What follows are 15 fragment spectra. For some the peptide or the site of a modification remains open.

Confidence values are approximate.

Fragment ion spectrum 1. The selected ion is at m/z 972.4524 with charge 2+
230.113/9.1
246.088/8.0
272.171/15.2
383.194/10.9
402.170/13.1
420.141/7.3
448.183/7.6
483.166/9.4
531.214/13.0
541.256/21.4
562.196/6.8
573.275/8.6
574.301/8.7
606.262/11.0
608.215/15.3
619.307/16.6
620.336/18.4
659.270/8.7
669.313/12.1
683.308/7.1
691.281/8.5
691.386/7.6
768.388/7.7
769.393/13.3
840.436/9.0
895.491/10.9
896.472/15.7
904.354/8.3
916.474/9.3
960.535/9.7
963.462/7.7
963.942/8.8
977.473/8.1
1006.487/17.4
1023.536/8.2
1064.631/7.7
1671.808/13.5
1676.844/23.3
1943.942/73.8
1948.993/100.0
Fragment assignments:
620.336 → y5
691.386 → y6 +A
1023.536 → y9 +QGF
402.170 → b3 +C(cam)IQ
531.214 → b4 +E
659.270 → b5 +Q
1006.487 → y9-NH3
904.354 → b7-NH3
963.462 → precursor-H2O++
963.942 → precursor-NH3++
Match: C(cam)IQEQDFQGFAQLTMK
P(correct): 90%
Next best: none
Modified residues: carbamidomethylation on C1 | Matched intensity: 19% | Backbone bonds with an ion: 6 of 15 | Precursor neutral mass: 1942.890 Da | Order taken from the database: C1-Q3, D6-F7, Q8-F10, Q12-K16

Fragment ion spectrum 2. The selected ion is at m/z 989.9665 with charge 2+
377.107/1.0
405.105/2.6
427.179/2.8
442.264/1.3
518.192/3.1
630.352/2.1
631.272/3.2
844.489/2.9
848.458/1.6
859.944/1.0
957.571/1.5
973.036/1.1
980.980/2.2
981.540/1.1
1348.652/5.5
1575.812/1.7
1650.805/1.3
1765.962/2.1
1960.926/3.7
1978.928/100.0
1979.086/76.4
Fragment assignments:
848.458 → y8
1348.652 → y12
405.105 → b3 +DEC(cam)
518.192 → b4 +L
631.272 → b5 +L
377.107 → a3
980.980 → precursor-H2O++
1978.928 → precursor
Match: DEC(cam)LLPC(cam)KDAPELGYAK
P(correct): 90%
Next best: none
Modified residues: carbamidomethylation on C3 and carbamidomethylation on C7 | Matched intensity: 55% | Backbone bonds with an ion: 4 of 16 | Precursor neutral mass: 1977.918 Da | Order taken from the database: D1-C3, P6-D9, A10-K17

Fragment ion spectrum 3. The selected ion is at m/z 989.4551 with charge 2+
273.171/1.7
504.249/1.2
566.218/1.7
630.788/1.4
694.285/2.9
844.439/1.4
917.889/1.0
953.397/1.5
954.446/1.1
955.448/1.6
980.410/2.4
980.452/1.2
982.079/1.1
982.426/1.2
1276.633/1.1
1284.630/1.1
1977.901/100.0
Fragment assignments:
566.218 → y5
694.285 → y6 +Q
954.446 → y8 +FL
1284.630 → b10
980.452 → precursor-H2O++
1977.901 → precursor
Match: YYRPTEVDFLQGDC(cam)SK
P(correct): 60%
Next best: none
Precursor neutral mass: 1976.896 Da

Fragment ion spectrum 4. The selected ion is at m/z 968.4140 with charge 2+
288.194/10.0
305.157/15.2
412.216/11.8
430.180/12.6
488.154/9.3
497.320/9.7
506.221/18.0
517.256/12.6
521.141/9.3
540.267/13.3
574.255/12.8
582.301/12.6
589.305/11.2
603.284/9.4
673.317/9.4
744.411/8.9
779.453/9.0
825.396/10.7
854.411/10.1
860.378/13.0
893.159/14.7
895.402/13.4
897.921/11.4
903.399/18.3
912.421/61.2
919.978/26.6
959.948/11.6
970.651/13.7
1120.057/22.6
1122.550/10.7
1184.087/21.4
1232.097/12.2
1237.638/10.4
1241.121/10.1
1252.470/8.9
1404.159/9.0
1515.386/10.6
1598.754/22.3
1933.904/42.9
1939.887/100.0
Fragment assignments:
582.301 → y4
825.396 → y6 +EN
912.421 → y7 +S
895.402 → y7-NH3
Match: LMEDQDEYSENYMLR
P(correct): 60%
Next best: none
Precursor neutral mass: 1934.813 Da

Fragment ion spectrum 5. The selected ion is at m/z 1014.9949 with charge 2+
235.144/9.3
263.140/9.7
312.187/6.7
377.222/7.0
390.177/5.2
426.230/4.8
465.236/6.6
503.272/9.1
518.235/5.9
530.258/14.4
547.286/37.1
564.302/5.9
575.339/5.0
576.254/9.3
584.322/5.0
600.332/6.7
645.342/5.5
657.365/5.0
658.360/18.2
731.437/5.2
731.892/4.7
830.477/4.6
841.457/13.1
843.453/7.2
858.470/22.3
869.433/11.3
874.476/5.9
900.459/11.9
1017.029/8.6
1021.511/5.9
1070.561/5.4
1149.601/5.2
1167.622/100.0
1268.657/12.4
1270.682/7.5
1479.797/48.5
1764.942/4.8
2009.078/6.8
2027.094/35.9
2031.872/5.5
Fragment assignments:
564.302 → y5
869.433 → y8 +FGT
1167.622 → y12
1268.657 → y13 +T
390.177 → b3 +NFQ
576.254 → b4 +W
547.286 → y11-NH3++
1149.601 → y12-H2O
Match: NFQWANTGAAVFGTQTTSK
P(correct): 90%
Next best: none
Modified residues: none | Matched intensity: 37% | Backbone bonds with an ion: 6 of 18 | Precursor neutral mass: 2027.975 Da | Order taken from the database: N1-Q3, A5-N6, G8-V11, F12-T14, Q15-K19

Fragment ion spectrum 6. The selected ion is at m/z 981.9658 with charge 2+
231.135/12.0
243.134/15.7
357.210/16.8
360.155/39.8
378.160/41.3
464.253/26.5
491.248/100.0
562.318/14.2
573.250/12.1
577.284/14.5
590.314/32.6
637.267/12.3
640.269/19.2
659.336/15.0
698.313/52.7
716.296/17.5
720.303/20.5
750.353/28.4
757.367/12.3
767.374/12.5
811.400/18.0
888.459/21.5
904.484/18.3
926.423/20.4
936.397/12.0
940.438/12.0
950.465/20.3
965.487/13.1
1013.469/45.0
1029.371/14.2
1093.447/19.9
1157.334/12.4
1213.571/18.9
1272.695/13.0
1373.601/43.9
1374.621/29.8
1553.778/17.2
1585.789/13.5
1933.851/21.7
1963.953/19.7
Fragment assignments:
698.313 → y5
811.400 → y6 +I
926.423 → y7 +D
1013.469 → y8 +S
1213.571 → y10 +SL
1373.601 → y11 +C(cam)
378.160 → b3 +FTE
491.248 → b4 +L
590.314 → b5 +V
750.353 → b6 +C(cam)
950.465 → b8 +SL
360.155 → b3-H2O
562.318 → a5
243.134 → int EL
Match: FTELVC(cam)SLSDIYQMEK
P(correct): 99%
Next best: none
Modified residues: carbamidomethylation on C6 | Matched intensity: 53% | Backbone bonds with an ion: 8 of 15 | Precursor neutral mass: 1961.917 Da | Order taken from the database: F1-E3, S7-L8, Y12-K16

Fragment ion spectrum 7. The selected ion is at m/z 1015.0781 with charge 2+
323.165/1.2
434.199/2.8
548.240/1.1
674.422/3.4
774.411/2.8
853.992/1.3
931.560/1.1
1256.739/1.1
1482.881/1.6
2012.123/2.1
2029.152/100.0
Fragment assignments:
674.422 → y6
931.560 → y8 +KE
1482.881 → y13
434.199 → b4
774.411 → b7 +INL
853.992 → y15-NH3++
2029.152 → precursor
Match: SAFQINLNPLKEPLGFIK
P(correct): 90%
Next best: none
Modified residues: none | Matched intensity: 95% | Backbone bonds with an ion: 5 of 17 | Precursor neutral mass: 2028.142 Da | Order taken from the database: S1-Q4, N6-L7, N8-L10, K11-E12, P13-K18

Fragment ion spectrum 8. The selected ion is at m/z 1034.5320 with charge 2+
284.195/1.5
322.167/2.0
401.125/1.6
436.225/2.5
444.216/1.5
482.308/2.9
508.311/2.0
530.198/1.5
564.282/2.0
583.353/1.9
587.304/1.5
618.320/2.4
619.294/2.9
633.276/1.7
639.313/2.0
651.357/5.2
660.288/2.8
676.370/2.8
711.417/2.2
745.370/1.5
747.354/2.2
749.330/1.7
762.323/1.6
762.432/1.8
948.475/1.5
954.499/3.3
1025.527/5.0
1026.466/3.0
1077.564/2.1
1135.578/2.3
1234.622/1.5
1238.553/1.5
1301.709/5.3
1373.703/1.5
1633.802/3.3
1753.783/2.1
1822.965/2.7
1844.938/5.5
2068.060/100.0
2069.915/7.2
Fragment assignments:
482.308 → y4
583.353 → y5 +T
711.417 → y6 +Q
954.499 → y8 +NE
1301.709 → y11 +PHL
651.357 → y11++
1633.802 → y14 +TC(cam)A
1025.527 → precursor-H2O++
2068.060 → precursor
Match: (pyro)-QLPLTC(cam)APHLNEQTPLPR
P(correct): 90%
Next best: none
Modified residues: cyclisation to pyroglutamate on the N-terminus and carbamidomethylation on C6 | Matched intensity: 65% | Backbone bonds with an ion: 6 of 17 | Precursor neutral mass: 2067.049 Da | Order taken from the database: Q1-L4, T5-A7, P8-L10, N11-E12, P15-R18

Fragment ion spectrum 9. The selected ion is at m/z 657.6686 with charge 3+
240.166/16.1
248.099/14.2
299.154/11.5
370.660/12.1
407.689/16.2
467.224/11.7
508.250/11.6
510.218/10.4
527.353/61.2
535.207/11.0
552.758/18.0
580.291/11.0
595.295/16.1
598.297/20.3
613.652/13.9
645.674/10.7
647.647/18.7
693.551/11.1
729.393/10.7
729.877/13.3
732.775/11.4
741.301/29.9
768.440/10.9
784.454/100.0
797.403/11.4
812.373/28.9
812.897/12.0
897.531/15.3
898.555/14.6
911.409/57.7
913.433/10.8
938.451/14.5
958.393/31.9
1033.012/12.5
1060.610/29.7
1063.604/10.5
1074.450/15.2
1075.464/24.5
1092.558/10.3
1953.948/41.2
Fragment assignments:
527.353 → y5
784.454 → y7 +QE
897.531 → y8 +I
1060.610 → y9 +Y
467.224 → b4
741.301 → b6 +NC(cam)
911.409 → b8 +VA
1074.450 → b9 +Y
812.897 → y14-NH3++
Match: TDLHNC(cam)VAYIQEPGLLK
P(correct): 90%
Next best: none
Modified residues: carbamidomethylation on C6 | Matched intensity: 41% | Backbone bonds with an ion: 6 of 16 | Precursor neutral mass: 1969.984 Da | Order taken from the database: T1-H4, N5-C6, V7-A8, Q11-E12, P13-K17

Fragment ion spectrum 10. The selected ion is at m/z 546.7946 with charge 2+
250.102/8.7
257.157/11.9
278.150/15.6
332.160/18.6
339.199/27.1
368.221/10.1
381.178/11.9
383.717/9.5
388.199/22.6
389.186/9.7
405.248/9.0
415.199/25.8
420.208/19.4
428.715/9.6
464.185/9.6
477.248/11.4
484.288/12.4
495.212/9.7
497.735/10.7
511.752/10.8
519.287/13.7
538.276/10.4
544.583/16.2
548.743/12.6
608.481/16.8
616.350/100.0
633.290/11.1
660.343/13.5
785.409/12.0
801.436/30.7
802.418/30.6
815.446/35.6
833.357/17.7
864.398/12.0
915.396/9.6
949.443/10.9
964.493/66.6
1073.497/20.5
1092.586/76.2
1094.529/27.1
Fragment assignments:
278.150 → y2 +MK
519.287 → y4 +IQ
616.350 → y5 +P
801.436 → y7 +GQ
964.493 → y8 +Y
477.248 → b4
815.446 → b7 +PIQ
388.199 → y3-H2O
389.186 → y3-NH3
332.160 → b3-NH3
538.276 → precursor-NH3++
1092.586 → precursor
Match: KYGQPIQMK
P(correct): 99%
Next best: none
Modified residues: none | Matched intensity: 50% | Backbone bonds with an ion: 5 of 8 | Precursor neutral mass: 1091.575 Da | Order taken from the database: G3-Q4, I6-Q7, M8-K9

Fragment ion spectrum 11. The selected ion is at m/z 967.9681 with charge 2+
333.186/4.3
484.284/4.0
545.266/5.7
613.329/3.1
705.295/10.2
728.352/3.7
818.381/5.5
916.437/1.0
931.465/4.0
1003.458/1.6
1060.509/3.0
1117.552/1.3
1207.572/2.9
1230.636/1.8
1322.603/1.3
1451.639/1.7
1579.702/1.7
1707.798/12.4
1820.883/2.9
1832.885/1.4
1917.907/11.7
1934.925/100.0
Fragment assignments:
333.186 → y3 +GTR
545.266 → y5 +PD
705.295 → y6 +C(cam)
818.381 → y7 +L
931.465 → y8 +L
1060.509 → y9 +E
1207.572 → y10 +F
1322.603 → y11 +D
1451.639 → y12 +E
1579.702 → y13 +Q
1707.798 → y14 +K
1820.883 → y15 +L
484.284 → b4
613.329 → b5 +E
728.352 → b6 +D
1117.552 → b9 +FEL
1230.636 → b10 +L
1934.925 → precursor
Match: NLKQEDFELLC(cam)PDGTR
P(correct): 99%
Next best: none
Modified residues: carbamidomethylation on C11 | Matched intensity: 91% | Backbone bonds with an ion: 12 of 15 | Precursor neutral mass: 1933.922 Da | Order taken from the database: P12-D13, G14-R16

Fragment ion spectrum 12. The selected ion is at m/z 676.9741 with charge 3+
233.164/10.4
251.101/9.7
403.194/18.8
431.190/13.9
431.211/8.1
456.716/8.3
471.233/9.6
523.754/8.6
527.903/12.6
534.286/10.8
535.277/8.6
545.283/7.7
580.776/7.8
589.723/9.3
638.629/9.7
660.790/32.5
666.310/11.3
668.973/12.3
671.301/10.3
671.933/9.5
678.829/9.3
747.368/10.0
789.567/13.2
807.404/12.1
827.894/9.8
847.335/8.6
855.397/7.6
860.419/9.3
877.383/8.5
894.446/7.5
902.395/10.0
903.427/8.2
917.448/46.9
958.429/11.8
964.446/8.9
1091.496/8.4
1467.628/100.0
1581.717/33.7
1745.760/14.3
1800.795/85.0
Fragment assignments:
917.448 → y7
580.776 → y9++ +DQ
660.790 → y10++ +C(cam)
1467.628 → y11 +F
1800.795 → y14 +GYI
431.190 → b4-H2O
671.301 → precursor-NH3+++
Match: EVGYIFC(cam)DQPKDIEC(cam)R
P(correct): 90%
Next best: none
Modified residues: carbamidomethylation on C7 and carbamidomethylation on C15 | Matched intensity: 45% | Backbone bonds with an ion: 5 of 15 | Precursor neutral mass: 2027.900 Da | Order taken from the database: E1-V2, G3-I5, D8-Q9, P10-R16

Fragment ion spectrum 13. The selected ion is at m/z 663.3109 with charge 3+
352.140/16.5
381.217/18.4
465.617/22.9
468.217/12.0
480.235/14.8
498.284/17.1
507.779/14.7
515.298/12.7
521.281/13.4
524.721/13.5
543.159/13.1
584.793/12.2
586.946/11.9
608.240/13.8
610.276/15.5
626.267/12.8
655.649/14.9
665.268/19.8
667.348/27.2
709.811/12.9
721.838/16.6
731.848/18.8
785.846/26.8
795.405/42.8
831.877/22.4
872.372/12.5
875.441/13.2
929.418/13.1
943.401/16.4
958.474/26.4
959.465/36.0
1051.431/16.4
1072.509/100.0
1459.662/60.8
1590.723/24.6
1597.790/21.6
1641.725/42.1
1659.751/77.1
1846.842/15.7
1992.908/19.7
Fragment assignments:
667.348 → y6
795.405 → y7 +Q
958.474 → y8 +Y
1072.509 → y9 +N
1459.662 → y12 +NC(cam)I
1659.751 → y14 +AE
521.281 → y5-H2O
584.793 → y10-NH3++
785.846 → y13-H2O++
1641.725 → y14-H2O
Match: AASVAENC(cam)INYQQGTPHK
P(correct): 90%
Next best: none
Modified residues: carbamidomethylation on C8 | Matched intensity: 46% | Backbone bonds with an ion: 6 of 17 | Precursor neutral mass: 1986.911 Da | Order taken from the database: A1-V4, A5-E6, N7-I9, Q13-K18

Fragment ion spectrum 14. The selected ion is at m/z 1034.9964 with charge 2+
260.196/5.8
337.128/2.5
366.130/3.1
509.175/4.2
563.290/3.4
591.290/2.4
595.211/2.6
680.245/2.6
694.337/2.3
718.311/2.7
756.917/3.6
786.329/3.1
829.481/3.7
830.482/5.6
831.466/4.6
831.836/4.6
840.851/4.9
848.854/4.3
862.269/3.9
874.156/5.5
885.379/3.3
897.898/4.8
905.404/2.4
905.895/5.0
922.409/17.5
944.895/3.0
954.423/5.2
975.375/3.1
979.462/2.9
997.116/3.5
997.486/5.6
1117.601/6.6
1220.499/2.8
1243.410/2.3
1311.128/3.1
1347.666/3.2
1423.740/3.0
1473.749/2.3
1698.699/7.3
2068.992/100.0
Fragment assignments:
260.196 → y2 +LK
829.481 → y7
1117.601 → y9 +C(cam)K
1347.666 → y11 +DD
591.290 → b5
848.854 → b14++
905.404 → b15++ +L
2068.992 → precursor
Match: LIC(cam)GFMDDC(cam)KNDINLLK
P(correct): 90%
Next best: none
Modified residues: carbamidomethylation on C3 and carbamidomethylation on C9 | Matched intensity: 49% | Backbone bonds with an ion: 6 of 16 | Precursor neutral mass: 2067.978 Da | Order taken from the database: L1-F5, C9-K10, N11-N14, L16-K17

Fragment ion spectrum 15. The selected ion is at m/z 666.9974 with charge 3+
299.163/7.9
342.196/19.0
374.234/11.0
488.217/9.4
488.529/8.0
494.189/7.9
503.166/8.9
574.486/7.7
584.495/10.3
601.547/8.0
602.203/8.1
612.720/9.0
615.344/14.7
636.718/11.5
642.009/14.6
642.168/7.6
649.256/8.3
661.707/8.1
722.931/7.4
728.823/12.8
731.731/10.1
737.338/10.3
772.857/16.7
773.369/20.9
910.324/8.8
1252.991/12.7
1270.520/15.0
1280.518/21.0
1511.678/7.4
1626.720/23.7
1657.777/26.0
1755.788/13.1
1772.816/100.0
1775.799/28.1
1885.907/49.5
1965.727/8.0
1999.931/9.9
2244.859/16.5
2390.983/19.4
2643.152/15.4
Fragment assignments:
737.338 → y11++
772.857 → y12++ +A
1657.777 → y13 +I
1772.816 → y14 +D
1885.907 → y15 +L
728.823 → y11-NH3++
1755.788 → y14-NH3
Match: ILDIAC(cam)WVHHKYNSDK
P(correct): 90%
Next best: none
Modified residues: carbamidomethylation on C6 | Matched intensity: 36% | Backbone bonds with an ion: 5 of 15 | Precursor neutral mass: 1997.970 Da | Order taken from the database: C6-K16

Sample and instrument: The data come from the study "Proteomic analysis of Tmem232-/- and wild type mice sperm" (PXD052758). Biological source: Mus musculus. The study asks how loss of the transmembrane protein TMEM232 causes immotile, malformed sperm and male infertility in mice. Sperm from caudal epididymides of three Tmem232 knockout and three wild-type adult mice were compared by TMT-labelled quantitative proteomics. The digesting enzyme was trypsin. Recorded on timsTOF Pro. Fragment m/z values are singly charged equivalents where a charge could be assigned, and as recorded otherwise.